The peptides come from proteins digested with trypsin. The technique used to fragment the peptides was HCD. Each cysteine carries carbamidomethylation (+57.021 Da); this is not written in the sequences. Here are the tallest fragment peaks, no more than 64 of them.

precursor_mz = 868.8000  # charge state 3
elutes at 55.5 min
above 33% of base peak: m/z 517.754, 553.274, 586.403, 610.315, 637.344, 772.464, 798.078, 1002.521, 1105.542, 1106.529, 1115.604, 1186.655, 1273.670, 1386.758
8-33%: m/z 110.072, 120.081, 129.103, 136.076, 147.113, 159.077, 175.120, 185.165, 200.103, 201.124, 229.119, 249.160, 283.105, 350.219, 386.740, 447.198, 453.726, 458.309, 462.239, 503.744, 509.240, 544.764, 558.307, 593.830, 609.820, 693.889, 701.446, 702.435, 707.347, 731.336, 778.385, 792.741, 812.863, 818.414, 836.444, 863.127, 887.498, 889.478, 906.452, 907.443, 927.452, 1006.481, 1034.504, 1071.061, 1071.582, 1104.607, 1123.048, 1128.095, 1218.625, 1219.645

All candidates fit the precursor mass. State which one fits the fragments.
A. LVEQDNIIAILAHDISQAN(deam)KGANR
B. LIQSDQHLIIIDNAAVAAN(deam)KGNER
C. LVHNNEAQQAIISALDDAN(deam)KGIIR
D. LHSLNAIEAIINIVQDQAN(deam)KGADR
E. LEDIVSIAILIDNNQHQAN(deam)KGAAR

LVHNNEAQQAIISALDDAN(deam)KGIIR (C). In terms of matched b and y ions, the counts are 1 for A, 1 for B, 28 for C, 1 for D and 1 for E.

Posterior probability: 99%
Labelled peaks: imm H at 110.072; int(SA) at 159.077; y1 at 175.120; a2 at 185.165; int(AQ) at 200.103; int(IS) at 201.124; int(LD) at 229.119; b3 at 350.219; y7++ at 386.740; b8++ at 453.726; y4 at 458.309; b9-NH3++ at 509.240; b9++ at 517.754; b10-NH3++ at 544.764; b10++ at 553.274; y10++ at 558.307; y5 at 586.403; y11++ at 593.830; b11++ at 609.820; y12++ at 637.344; y13++ at 693.889; b6 at 707.347; y7 at 772.464; b7 at 778.385; y22+++ at 798.078; prec-NH3+++ at 863.127; y8 at 887.498; b8 at 906.452; y9 at 1002.521; b9 at 1034.504; y20++ at 1071.061; b10 at 1105.542; y10 at 1115.604; y21++ at 1128.095; y11 at 1186.655; b11 at 1218.625; y12 at 1273.670; y13 at 1386.758